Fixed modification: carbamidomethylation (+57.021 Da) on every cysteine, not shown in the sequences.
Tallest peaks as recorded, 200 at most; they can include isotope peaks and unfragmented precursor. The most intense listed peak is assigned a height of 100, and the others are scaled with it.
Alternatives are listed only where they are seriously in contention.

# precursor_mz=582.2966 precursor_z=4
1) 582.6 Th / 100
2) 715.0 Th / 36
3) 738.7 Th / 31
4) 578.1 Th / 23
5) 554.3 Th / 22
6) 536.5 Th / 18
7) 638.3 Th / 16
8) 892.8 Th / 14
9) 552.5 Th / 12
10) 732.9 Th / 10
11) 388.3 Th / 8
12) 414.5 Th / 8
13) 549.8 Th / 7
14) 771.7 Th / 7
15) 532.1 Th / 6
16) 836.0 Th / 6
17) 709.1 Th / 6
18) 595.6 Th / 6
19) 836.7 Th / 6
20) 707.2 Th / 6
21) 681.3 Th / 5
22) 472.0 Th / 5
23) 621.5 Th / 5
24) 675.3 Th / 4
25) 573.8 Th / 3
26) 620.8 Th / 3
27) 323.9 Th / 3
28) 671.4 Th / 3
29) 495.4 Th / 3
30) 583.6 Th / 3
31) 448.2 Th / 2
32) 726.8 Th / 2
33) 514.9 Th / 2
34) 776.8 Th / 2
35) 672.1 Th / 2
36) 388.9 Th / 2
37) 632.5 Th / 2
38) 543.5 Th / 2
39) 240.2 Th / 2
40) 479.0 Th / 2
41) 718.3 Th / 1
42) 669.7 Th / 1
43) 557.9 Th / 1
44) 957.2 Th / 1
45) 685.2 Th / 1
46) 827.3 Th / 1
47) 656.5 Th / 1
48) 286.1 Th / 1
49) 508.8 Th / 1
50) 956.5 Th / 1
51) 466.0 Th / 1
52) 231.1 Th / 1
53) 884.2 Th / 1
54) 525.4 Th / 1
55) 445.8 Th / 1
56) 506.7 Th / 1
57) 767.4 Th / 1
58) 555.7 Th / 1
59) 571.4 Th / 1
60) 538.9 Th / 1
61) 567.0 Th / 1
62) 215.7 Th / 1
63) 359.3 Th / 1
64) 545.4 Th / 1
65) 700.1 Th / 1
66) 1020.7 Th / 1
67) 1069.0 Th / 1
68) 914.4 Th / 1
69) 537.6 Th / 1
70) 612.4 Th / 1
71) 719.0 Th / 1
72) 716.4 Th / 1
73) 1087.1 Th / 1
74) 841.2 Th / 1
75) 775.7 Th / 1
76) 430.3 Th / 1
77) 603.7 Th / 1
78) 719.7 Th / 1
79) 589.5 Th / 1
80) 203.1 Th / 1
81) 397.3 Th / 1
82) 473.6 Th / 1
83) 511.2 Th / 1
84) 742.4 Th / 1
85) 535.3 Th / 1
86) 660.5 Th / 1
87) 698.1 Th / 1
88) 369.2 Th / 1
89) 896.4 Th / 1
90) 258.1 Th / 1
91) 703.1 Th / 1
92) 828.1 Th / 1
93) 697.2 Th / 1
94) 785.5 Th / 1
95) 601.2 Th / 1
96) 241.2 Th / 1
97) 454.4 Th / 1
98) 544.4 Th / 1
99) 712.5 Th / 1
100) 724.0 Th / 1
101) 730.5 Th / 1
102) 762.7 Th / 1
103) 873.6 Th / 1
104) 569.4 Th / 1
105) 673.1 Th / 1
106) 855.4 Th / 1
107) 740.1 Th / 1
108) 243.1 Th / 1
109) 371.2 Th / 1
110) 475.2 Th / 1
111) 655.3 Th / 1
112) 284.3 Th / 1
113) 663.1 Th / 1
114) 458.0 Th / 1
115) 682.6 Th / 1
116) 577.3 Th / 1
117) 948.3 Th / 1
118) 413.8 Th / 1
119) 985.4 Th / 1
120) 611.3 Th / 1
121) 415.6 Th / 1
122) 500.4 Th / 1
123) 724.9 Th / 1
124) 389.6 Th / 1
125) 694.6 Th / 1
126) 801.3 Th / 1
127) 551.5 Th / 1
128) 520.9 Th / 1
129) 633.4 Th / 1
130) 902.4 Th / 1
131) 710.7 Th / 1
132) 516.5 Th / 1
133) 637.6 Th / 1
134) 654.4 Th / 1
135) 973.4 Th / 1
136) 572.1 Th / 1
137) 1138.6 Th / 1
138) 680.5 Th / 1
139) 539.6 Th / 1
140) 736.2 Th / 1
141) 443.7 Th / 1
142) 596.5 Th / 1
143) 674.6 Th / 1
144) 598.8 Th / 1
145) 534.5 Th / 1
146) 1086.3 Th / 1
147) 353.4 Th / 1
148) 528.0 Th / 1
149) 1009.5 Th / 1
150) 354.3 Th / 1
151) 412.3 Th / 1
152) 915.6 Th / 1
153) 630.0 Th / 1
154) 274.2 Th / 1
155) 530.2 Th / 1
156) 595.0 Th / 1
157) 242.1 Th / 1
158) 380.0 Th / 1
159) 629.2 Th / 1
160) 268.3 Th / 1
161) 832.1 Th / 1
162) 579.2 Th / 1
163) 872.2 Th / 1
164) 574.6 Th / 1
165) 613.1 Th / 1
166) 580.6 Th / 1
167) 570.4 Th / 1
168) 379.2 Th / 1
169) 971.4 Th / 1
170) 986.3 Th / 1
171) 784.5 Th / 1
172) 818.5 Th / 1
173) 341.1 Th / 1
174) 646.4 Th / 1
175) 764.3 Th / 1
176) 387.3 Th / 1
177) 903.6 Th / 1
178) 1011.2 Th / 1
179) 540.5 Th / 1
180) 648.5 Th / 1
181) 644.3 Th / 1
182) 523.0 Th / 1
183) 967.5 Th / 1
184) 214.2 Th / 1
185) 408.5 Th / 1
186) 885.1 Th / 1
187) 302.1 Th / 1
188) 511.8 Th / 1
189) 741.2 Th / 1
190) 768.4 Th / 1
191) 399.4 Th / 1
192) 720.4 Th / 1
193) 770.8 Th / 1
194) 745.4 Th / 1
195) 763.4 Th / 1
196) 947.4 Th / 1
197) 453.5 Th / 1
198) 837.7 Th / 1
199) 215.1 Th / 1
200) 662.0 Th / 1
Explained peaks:
215.7	y3(2+)
286.1	b3
323.9	y5(2+)
388.3	y6(2+)
414.5	y10(3+)
472.0	y12(3+)
552.5	y9(2+)
578.1	parent-H2O(4+)
595.6	y15(3+)
620.8	y10(2+)
638.3	b6-H2O or y16(3+)
656.5	b6
671.4	y11(2+)
681.3	y17(3+)
707.2	y12(2+)
715.0	y18(3+)
732.9	y19-NH3(3+) or y19-H2O(3+)
738.7	y19(3+)
771.7	y13(2+)
836.0	y14(2+)
892.8	y15(2+)
914.4	b8
915.6	b8 M+1
956.5	y16(2+)
Call: IATEKLEEATHNVDESERVR
Confidence: 99%
Not ruled out: -
Modifications: none | Calculated monoisotopic mass: 2325.1561 Da | Precursor error: +0.5 ppm | Explained intensity: 43% | Protein's organism: Caenorhabditis elegans | Precursor neutral mass: 2325.157 Da | Order taken from the database: N12-D14, S16-E17, R18-R20

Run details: The sample derives from Caenorhabditis elegans. Sample details: strain: N2; genotype: wild type; material: whole worms; time: young adult; extract: amyloid enrichment (water-recovered, NaCl-precipitated insoluble fraction). Protease used: trypsin. Run on Orbitrap Fusion Lumos, fragmented with HCD. Fragments were measured at unit resolution, so match them within 0.5 m/z.